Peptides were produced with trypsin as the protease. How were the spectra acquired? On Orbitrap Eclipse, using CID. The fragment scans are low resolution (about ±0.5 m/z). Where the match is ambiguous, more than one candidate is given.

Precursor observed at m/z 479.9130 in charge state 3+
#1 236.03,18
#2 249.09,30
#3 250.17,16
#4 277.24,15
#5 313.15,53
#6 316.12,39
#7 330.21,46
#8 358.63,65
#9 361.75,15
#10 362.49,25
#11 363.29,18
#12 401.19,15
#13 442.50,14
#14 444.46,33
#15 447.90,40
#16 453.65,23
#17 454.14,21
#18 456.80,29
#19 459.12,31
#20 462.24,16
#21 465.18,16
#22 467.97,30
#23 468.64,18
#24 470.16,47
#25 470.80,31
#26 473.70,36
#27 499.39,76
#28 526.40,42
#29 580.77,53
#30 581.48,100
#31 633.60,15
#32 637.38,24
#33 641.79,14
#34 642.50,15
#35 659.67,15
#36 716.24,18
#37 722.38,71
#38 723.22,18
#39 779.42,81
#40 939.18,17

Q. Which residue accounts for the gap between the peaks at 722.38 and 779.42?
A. They sit 57.04 apart, and that matches glycine (G) (residue mass 57.02).

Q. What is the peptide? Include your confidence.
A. (tmtpro)-GHC(cam)GPVYSTR - 0.99

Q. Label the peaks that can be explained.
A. y5++ 313.15, b3++ 330.21, b4++ 358.63, y6++ 361.75, b6-H2O++ 447.90, b6++ 456.80, y8++ 470.16, b2 499.39, y4 526.40, b4 716.24, y6 722.38, y6 isotope 723.22, y7 779.42